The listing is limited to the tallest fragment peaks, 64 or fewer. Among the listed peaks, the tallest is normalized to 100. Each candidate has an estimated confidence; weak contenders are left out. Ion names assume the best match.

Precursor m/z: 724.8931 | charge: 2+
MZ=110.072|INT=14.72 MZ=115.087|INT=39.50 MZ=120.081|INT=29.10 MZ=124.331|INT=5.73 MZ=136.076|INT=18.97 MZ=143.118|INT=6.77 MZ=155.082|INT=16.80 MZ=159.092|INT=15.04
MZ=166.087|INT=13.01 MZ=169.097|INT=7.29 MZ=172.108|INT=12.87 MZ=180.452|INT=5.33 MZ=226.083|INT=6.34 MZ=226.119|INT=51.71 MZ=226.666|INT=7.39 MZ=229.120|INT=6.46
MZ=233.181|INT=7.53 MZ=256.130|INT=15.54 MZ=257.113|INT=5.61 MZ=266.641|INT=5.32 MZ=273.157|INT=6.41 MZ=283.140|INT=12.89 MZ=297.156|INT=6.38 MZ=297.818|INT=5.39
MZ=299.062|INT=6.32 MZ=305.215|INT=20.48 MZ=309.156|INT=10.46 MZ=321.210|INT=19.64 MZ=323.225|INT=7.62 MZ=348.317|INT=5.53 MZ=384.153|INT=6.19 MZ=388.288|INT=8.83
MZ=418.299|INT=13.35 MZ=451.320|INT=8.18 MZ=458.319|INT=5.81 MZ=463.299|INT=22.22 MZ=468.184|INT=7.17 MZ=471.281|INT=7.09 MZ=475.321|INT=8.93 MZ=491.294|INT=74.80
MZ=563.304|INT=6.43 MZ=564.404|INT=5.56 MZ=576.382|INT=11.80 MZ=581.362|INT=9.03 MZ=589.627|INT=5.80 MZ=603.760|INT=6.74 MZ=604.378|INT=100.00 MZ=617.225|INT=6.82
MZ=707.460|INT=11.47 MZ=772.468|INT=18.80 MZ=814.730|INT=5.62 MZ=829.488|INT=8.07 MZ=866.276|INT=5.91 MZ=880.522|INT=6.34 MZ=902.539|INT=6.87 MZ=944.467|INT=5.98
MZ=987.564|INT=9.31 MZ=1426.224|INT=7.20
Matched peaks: 166.087 = y_1 +F, 491.294 = b_1 +[TMTpro]-W, 604.378 = b_2 +L, 772.468 = b_4 +PA, 829.488 = b_5 +G, 987.564 = b_7 +TG, 463.299 = a_1, 576.382 = a_2, 226.119 = PAG internal, 256.130 = TGP internal, 283.140 = GPQ internal, 297.156 = PQA internal, 120.081 = imm(F), 159.092 = imm(W), 305.215 = tag ion
Likeliest peptide: [TMTpro]-WLPAGTGPQAF
Confidence: 99%
Mods: a TMTpro tag on the N-terminus | Calculated mass: 1447.7784 Da | Explained intensity: 52% | Protein match: Vasodilator-stimulated phosphoprotein (VASP, P50552) | Cleavage: one end was not made by the enzyme

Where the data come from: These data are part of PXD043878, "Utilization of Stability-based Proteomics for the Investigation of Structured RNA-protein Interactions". Sample source (organism): Homo sapiens. Experimental condition: strain: LNCaP; material: nuclear lysate. Enzyme: trypsin. The instrument was Orbitrap Exploris 480, and the fragmentation method was HCD.